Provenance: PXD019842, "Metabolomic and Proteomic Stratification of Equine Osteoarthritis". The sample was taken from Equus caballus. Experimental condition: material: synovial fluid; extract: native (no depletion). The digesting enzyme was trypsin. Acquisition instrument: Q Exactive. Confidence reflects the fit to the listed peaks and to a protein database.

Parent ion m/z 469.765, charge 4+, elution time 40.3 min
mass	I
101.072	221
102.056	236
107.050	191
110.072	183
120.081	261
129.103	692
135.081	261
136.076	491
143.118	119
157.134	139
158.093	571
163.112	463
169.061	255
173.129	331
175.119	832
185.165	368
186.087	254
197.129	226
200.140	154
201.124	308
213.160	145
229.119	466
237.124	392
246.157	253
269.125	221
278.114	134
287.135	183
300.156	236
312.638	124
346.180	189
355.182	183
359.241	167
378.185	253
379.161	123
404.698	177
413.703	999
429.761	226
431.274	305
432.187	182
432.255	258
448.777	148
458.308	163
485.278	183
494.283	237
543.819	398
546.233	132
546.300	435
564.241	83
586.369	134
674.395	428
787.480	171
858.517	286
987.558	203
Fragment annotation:
* 101.072 = imm(Q)
* 102.056 = imm(E)
* 136.076 = imm(Y)
* 158.093 = a_2
* 175.119 = y_1
* 186.087 = b_2
* 269.125 = b_3-H2O
* 287.135 = b_3
* 300.156 = int(VEA)
* 379.161 = int(TYN)
* 429.761 = y_7++
* 431.274 = y_3
* 432.187 = b_4-H2O
* 485.278 = y_8-H2O++
* 494.283 = y_8++
* 543.819 = y_9++
* 546.233 = b_5-H2O
* 546.300 = y_4
* 564.241 = b_5
* 674.395 = y_5
* 787.480 = y_6
* 858.517 = y_7
* 987.558 = y_8
Putative peptide: [Carbamidomethyl]-GATYNIIVEALKDQKR
Posterior probability: 70%
Other contenders: something else (30%)
Precursor neutral mass: 1875.031 Da